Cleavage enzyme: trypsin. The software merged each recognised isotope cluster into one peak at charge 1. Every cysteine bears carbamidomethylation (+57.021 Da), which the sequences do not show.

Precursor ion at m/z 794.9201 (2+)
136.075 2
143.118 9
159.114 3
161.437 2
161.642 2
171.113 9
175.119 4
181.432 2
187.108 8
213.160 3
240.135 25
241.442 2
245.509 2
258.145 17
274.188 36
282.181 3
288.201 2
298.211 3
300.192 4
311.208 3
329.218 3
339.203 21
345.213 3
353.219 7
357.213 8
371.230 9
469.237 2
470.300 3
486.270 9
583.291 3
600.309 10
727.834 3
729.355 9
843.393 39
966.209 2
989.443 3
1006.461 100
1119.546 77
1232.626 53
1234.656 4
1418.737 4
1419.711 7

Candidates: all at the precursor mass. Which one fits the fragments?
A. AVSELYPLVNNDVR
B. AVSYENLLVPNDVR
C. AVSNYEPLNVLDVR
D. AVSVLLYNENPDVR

Option: D; peptide: AVSVLLYNENPDVR.

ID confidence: confident
Assigned peaks:
136.075  immonium Y
143.118  a2
159.114  int(VS-CO)
171.113  b2
175.119  y1
187.108  int(VS)
213.160  int(VL)
240.135  b3-H2O
258.145  b3
274.188  y2
282.181  int(SVL-H2O)
300.192  int(SVL)
329.218  a4
339.203  b4-H2O
357.213  b4
469.237  y4-NH3
470.300  b5
486.270  y4
583.291  y5-NH3
600.309  y5
729.355  y6
843.393  y7
989.443  y8-NH3
1006.461  y8
1119.546  y9
1232.626  y10
1418.737  y12